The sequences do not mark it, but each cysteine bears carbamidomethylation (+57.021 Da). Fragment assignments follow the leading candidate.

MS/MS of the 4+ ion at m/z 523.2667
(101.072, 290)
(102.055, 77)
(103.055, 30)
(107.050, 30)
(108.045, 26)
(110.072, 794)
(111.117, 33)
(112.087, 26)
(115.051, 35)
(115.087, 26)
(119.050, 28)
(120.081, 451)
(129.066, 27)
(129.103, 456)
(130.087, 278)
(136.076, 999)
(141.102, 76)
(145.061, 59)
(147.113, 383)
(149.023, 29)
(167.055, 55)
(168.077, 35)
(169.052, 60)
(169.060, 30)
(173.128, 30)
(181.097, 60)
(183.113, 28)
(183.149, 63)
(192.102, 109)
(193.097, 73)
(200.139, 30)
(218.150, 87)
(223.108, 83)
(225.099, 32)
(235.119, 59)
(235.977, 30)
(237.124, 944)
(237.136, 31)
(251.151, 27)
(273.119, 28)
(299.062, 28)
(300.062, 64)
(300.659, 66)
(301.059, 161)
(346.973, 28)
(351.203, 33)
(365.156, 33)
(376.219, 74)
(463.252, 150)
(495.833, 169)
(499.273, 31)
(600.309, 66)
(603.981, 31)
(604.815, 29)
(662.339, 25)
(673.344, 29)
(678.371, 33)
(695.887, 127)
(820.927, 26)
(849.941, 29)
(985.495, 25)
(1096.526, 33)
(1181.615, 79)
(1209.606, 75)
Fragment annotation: 101.072 (imm. Q), 110.072 (imm. H), 112.087 (imm. R-NH3), 120.081 (imm. F), 129.103 (y1-H2O), 130.087 (y1-NH3), 136.076 (imm. Y), 145.061 (internal-GS), 147.113 (y1), 200.139 (y2-H2O), 218.150 (y2), 225.099 (internal-HS), 237.124 (a2), 251.151 (internal-LH), 273.119 (internal-QGS), 300.659 (y6²⁺), 376.219 (y4), 463.252 (y5), 600.309 (y6), 695.887 (y13²⁺), 820.927 (y15²⁺)
Proposed sequence: TYQGSYGFRLGFLHSGTAK - fairly confident
Modified residues: none
Calculated monoisotopic mass: 2089.0381 Da
Precursor mass error: -0.2 ppm
Matched intensity: 72%
Protein's organism: Homo sapiens
Observed mass: 2089.038 Da
Residues whose order the peaks leave open: T1-G4, S5-Y6, G7-L13, G16-T17

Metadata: The material is from Homo sapiens. The study develops a proteomic method to map SUMO2 modification sites on a proteome-wide scale. Human cells expressing 6His-tagged SUMO2 with a T90K mutation were used; SUMO2-conjugated proteins were purified and digested, and diGly-lysine remnant peptides were immunoprecipitated and analysed by LC-MS/MS, with heat shock among the conditions. Recorded for this sample: material: cells; method: Q Exactive LC-MS/MS. For these spectra the fragmentation method was HCD.